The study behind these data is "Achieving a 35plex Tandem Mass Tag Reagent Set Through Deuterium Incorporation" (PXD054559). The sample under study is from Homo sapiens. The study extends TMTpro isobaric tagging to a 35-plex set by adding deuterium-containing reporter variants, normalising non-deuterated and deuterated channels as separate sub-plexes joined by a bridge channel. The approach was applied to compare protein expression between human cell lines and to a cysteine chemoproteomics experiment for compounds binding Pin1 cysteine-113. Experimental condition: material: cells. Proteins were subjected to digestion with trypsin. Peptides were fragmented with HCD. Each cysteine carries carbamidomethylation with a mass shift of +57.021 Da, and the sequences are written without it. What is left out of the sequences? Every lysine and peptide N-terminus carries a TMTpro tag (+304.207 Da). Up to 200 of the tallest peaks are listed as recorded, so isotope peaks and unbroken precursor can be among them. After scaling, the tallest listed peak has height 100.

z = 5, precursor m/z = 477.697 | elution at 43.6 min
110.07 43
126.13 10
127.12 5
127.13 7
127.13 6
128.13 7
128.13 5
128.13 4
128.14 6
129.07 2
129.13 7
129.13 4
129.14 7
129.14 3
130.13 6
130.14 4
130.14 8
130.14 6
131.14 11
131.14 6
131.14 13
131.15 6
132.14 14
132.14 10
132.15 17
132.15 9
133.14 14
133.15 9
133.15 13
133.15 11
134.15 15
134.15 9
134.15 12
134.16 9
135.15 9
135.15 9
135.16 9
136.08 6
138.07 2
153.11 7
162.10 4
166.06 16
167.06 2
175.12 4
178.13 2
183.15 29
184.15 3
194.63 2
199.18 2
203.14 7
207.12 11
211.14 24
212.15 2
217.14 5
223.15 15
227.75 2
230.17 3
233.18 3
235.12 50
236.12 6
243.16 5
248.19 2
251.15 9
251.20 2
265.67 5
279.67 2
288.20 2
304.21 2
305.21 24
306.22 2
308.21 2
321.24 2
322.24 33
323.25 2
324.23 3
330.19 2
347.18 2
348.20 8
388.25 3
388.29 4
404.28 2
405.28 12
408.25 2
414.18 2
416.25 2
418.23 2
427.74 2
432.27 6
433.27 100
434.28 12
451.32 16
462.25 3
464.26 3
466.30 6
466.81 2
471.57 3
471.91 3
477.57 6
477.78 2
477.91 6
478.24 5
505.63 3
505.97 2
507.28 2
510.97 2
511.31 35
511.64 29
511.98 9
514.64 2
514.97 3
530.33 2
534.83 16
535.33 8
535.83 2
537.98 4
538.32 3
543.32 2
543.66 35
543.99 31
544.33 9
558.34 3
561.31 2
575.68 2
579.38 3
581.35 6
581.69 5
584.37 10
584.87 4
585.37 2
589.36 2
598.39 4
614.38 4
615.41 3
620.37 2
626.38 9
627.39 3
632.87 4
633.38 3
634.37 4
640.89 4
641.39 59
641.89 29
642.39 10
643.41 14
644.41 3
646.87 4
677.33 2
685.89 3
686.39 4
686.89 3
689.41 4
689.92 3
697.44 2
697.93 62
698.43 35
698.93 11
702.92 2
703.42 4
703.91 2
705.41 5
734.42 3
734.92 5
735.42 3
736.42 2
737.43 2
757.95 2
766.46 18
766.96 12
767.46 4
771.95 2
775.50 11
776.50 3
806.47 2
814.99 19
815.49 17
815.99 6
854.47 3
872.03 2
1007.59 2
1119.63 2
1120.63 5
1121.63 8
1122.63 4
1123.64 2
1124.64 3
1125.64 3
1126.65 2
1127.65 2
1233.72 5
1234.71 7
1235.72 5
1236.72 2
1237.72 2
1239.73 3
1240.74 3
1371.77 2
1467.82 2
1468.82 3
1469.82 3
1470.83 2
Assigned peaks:
ion	m/z
y1	451.32
y2	579.38
y4	775.50
y4^2	388.25
y5^2	466.30
y6^2	534.83
y7^2	584.37
y8^2	641.39
y9^2	697.93
y10^2	766.46
y10^3	511.31
y11^2	814.99
y11^3	543.66
y12^3	581.35
b1	433.27
b2	530.33
b3	643.41
y8-17^2	632.87
y9-17^2	689.41
y10-17^2	757.95
y11-17^2	806.47
b3-17	626.38
a1	405.28
a3	615.41
PL-28 internal	183.15
PH-28 internal	207.12
PL internal	211.14
HI-28 internal	223.15
PH internal	235.12
HI internal	251.15
PLL internal	324.23
LPH internal	348.20
PHIN internal	462.25
HINV internal	464.26
NVHR internal	507.28
PLLPH internal	558.34
PHINV internal	561.31
immonium H	110.07
cleaved tag	305.21
tag reporter	126.13
tag reporter	127.12
tag reporter	127.13
tag reporter	127.13
tag reporter	128.13
tag reporter	128.13
tag reporter	128.13
tag reporter	128.14
tag reporter	129.13
tag reporter	129.13
tag reporter	129.14
tag reporter	129.14
tag reporter	130.13
tag reporter	130.14
tag reporter	130.14
tag reporter	130.14
tag reporter	131.14
tag reporter	131.14
tag reporter	131.14
tag reporter	131.15
tag reporter	132.14
tag reporter	132.14
tag reporter	132.15
tag reporter	132.15
tag reporter	133.14
tag reporter	133.15
tag reporter	133.15
tag reporter	133.15
tag reporter	134.15
tag reporter	134.15
tag reporter	134.15
tag reporter	134.16
tag reporter	135.15
tag reporter	135.15
tag reporter	135.16
PL-28 internal 13C	184.15
PL internal 13C	212.15
PH internal 13C	236.12
cleaved tag 13C	306.22
b1 13C	434.28
y5^2 13C	466.81
y10^3 13C	511.64
y10^3 13C2	511.98
y6^2 13C	535.33
y6^2 13C2	535.83
y11^3 13C	543.99
y11^3 13C2	544.33
y12^3 13C	581.69
y7^2 13C	584.87
y7^2 13C2	585.37
b3-17 13C	627.39
y8-17^2 13C	633.38
y8^2 13C	641.89
y8^2 13C2	642.39
b3 13C	644.41
y9-17^2 13C	689.92
y9^2 13C	698.43
y9^2 13C2	698.93
y10^2 13C	766.96
y10^2 13C2	767.46
y4 13C	776.50
y11^2 13C	815.49
y11^2 13C2	815.99
Candidate: QPLLPHINVHRPVQK (confident, 99%)
Mods: only the fixed ones | Theoretical neutral mass: 2383.4461 Da | Intensity explained: 79% | Cleavages seen: 13 of 14 | Organism: Homo sapiens | Order not shown by the fragments: P12-V13